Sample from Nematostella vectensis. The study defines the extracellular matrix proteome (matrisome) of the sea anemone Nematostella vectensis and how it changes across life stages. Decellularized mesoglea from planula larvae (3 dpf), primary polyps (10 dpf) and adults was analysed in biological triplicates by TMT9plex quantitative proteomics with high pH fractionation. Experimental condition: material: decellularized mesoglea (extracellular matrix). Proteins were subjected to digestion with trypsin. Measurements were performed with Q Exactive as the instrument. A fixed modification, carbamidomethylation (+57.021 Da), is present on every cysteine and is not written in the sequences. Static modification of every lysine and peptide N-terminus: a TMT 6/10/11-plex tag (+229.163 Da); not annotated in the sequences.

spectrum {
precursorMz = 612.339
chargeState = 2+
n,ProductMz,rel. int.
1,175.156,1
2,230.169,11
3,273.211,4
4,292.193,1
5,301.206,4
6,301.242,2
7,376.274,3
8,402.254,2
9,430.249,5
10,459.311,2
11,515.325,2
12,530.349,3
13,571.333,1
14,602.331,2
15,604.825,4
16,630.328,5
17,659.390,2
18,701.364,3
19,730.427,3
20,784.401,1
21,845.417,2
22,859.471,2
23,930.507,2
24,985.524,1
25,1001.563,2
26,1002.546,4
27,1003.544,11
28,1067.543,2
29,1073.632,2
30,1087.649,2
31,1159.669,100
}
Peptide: AEAEAM(+15.99)K
Confidence in the match: probable
Could also be: nothing close
PTMs: oxidation on M6 | Chemical formula: C46[13C]8H92N10[15N]2O17S | Calculated mass: 1222.6633 Da | Explained intensity: 27% | Protein's organism: Nematostella vectensis
Assignments: whole tag = 230.17, a1 = 273.21, b1 = 301.21, y1 = 376.27, a2 = 402.25, b2 = 430.25, y2-CH4SO = 459.31, y3-CH4SO = 530.35, a4 = 602.33, b4 = 630.33, y4-CH4SO = 659.39, b5 = 701.36, y5-CH4SO = 730.43, b6-CH4SO = 784.40, y6-CH4SO = 859.47